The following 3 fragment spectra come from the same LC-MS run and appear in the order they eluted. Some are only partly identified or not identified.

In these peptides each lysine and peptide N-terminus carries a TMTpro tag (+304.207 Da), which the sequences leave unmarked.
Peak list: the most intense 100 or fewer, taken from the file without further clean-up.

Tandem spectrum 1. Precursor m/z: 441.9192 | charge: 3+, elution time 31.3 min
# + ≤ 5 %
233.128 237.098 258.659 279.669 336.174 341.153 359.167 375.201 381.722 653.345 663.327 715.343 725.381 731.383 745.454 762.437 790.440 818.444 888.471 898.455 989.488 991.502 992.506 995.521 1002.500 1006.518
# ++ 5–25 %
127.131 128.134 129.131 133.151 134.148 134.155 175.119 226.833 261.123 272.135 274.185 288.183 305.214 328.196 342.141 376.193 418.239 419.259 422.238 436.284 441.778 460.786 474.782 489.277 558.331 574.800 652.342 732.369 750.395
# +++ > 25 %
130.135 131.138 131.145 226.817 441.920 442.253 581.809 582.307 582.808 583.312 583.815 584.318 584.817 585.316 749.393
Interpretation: NRPYLSNR
Certainty: 0.95
Mass error: -1.7 ppm
Bonds covered: 6 of 7
Protein's organism: Bdellovibrio bacteriovorus
Assignments: y(1) = 175.12; y(3) = 376.19; y(4) = 489.28; y(5) = 652.34; y(6) = 749.39; y(6)++ = 375.20; b(1) = 419.26; b(2)++ = 288.18; b(4)++ = 418.24; b(5)++ = 474.78; y(2)-NH3 = 272.14; y(3)-NH3 = 359.17; y(6)-H2O = 731.38; y(6)-NH3 = 732.37; y(7)-NH3 = 888.47; b(2)-NH3 = 558.33; b(2)-NH3++ = 279.67; b(3)-NH3++ = 328.20; b(4)-NH3 = 818.44; parent+++ = 441.92; int. PY-CO = 233.13; int. PY = 261.12; tag ion = 305.21; reporter ion = 127.13; reporter ion = 128.13; reporter ion = 129.13; reporter ion = 130.14; reporter ion = 131.14; reporter ion = 131.15; reporter ion = 133.15; reporter ion = 134.15; reporter ion = 134.16; parent+++ iso1 = 442.25; y(5) iso1 = 653.35; y(6) iso1 = 750.40

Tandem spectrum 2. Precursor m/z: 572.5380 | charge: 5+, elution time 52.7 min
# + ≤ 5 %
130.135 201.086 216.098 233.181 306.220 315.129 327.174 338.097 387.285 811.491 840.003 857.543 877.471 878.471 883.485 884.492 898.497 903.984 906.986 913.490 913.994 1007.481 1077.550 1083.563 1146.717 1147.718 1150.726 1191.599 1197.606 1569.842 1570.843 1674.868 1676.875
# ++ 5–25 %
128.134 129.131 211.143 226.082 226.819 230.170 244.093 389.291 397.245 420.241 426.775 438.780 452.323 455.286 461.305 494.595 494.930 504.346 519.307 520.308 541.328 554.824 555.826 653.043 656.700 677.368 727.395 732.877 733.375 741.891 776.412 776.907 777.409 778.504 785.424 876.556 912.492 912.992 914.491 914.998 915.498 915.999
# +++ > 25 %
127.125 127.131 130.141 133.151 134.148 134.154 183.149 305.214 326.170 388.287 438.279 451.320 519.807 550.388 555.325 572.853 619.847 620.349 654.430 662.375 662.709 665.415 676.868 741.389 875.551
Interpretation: unidentified

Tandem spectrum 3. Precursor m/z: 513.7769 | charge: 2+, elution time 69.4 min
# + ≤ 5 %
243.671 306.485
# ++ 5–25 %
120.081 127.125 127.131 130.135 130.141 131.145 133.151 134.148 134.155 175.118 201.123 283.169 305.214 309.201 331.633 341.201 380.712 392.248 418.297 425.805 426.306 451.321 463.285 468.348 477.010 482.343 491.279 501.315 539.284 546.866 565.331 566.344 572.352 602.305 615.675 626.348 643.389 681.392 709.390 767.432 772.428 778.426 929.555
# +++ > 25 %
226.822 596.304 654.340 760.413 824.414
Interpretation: SM[+15.9949]GIDIA
Certainty: 0.65
Assignments: b(1) = 392.25; b(2) = 539.28; b(3) = 596.30; b(4) = 709.39; b(5) = 824.41; b(5)-CH4SO = 760.41; a(4) = 681.39; tag ion = 305.21; reporter ion = 127.13; reporter ion = 127.13; reporter ion = 130.14; reporter ion = 130.14; reporter ion = 131.15; reporter ion = 133.15; reporter ion = 134.15; reporter ion = 134.16
Likely interfering peptide: GEYIEAAVNLR, charge 3, m/z 513.62; its peaks: y(1) = 175.12; b(2) = 491.28; y(4) = 501.32; y(5) = 572.35; y(6) = 643.39; b(3) = 654.34; b(4) = 767.43; y(7) = 772.43

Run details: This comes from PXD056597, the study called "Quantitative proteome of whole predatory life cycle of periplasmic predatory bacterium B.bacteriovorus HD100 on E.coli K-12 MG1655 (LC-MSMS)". In terms of species, the sample is from Bdellovibrio bacteriovorus HD100. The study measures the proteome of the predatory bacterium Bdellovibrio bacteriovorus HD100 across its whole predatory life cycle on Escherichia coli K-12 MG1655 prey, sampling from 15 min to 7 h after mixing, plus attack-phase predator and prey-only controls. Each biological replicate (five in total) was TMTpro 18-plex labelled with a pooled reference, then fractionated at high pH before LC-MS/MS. Experimental condition: strain: HD100 and K-12 MG1655; material: cell pellet; genotype: wild type; medium: Ca/HEPES buffer. Digested with trypsin. The instrument was Orbitrap Fusion Lumos.